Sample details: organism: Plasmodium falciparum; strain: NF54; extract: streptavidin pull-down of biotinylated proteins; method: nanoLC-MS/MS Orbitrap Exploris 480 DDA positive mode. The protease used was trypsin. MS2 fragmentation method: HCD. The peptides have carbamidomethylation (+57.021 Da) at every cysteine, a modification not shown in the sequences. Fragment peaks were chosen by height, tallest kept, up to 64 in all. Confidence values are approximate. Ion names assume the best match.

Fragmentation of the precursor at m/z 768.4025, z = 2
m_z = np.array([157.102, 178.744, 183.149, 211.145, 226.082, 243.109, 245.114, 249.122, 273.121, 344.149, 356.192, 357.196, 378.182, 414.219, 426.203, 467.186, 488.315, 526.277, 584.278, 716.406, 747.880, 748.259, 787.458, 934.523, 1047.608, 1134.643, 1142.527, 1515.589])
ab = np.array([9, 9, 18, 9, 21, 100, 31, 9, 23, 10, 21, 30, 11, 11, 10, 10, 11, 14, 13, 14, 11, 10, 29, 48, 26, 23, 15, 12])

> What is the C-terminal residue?
It is lysine (K).

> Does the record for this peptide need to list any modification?
No, nothing to report.

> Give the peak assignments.
934.523: y8; 787.458: y7; 1047.608: y9; 273.121: b3; 1134.643: y10; 716.406: y6; 584.278: b6-H2O; 488.315: y4; 344.149: int. IDD

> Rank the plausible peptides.
TGNESIFAIDDIIK
Assignment confidence: 99%

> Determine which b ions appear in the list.
b3.

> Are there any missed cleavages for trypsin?
None were missed.